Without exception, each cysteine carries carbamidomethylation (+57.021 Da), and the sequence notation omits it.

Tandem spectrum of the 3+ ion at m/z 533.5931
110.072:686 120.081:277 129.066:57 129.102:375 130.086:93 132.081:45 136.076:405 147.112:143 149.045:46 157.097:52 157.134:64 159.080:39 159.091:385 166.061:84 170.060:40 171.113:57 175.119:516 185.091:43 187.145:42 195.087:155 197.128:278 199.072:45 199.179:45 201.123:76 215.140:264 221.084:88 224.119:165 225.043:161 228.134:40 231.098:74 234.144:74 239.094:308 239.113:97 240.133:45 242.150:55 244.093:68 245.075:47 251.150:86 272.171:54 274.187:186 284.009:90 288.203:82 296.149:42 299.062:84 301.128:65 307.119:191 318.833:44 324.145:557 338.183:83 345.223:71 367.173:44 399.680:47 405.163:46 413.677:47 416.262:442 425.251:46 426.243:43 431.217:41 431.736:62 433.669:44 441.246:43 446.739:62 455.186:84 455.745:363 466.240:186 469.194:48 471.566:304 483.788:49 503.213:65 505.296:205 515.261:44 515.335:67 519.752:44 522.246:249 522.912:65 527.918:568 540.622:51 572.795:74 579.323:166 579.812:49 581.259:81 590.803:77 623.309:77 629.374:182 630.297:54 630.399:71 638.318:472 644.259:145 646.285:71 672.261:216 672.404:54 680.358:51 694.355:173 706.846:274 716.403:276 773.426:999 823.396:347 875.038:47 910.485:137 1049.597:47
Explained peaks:
y(1) 175.119
y(2) 274.187
y(3) 345.223
y(4) 416.262
y(5) 515.335
y(6) 629.374
y(7) 716.403
y(8) 773.426
y(9) 910.485
y(9)++ 455.745
y(11)++ 572.795
y(12)++ 638.318
y(13)++ 706.846
y(13)+++ 471.566
b(2) 324.145
b(3) 455.186
b(6)++ 413.677
y(9)-H2O++ 446.739
a(2) 296.149
precursor-NH3+++ 527.918
internal VA 171.113
internal HG 195.087
internal VAA 242.150
internal YH 301.128
imm H 110.072
imm Y 136.076
imm W 159.091
Peptide candidates:
* WHMAYHGSNVAAVR (very high, 99%)
PTMs: none
Formula: C71H103N23O18S
Intensity explained: 51%
Cleavages seen: 12 of 13
Protein match: Neuralized-like protein 4 (NEURL4, Q96JN8)
Protein positions: 1416-1429
Precursor neutral mass: 1597.757 Da
Residues the ladder does not order: A4-Y5

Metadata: Biological source: Homo sapiens. The peptides result from digestion with trypsin. Fragmentation was carried out by HCD.